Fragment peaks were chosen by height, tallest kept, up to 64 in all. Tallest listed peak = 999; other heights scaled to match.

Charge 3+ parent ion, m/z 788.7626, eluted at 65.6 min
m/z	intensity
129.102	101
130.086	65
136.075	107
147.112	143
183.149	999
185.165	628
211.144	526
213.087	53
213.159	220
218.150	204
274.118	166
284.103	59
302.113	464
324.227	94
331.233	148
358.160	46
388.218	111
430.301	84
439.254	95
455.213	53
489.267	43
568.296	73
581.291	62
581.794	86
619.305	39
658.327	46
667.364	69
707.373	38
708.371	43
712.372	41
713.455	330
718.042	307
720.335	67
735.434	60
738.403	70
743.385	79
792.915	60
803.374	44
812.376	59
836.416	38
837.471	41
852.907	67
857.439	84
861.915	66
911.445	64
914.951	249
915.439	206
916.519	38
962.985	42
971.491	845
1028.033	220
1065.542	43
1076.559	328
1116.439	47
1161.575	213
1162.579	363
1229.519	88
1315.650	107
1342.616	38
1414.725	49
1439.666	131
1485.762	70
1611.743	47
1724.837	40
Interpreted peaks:
147.112,y1+
218.150,y2+
331.233,y3+
430.301,y4+
713.455,y7+
1315.650,y12+
658.327,y12++
1414.725,y13+
1485.762,y14+
743.385,y14++
792.915,y15++
857.439,y16++
914.951,y17++
971.491,y18++
1028.033,y19++
1076.559,y20++
718.042,y20+++
213.159,b2+
129.102,y1-H2O+
130.086,y1-NH3+
962.985,y18-NH3++
185.165,a2+
183.149,int PI-CO
211.144,int PI
324.227,int PIL
358.160,int LDE
439.254,int PILD
568.296,int PILDE
667.364,int PILDEV
136.075,imm. Y
Assignment: LVPILDEVAVSYQSDPSVVIAK plus a sodium ion in place of a proton (+21.982 Da), site not determined
Confidence in the match: 90%
Measured neutral mass: 2363.266 Da

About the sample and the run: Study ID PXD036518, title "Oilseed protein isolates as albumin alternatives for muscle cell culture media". Sample details: organism: Brassica napus; material: rapeseed protein isolate; extract: alkaline extraction, acid precipitation, soluble at pH 7.2, ultrafiltration 3 kDa. The sample was digested using trypsin. MS2 spectra: HCD, acquired on Orbitrap Exploris 480.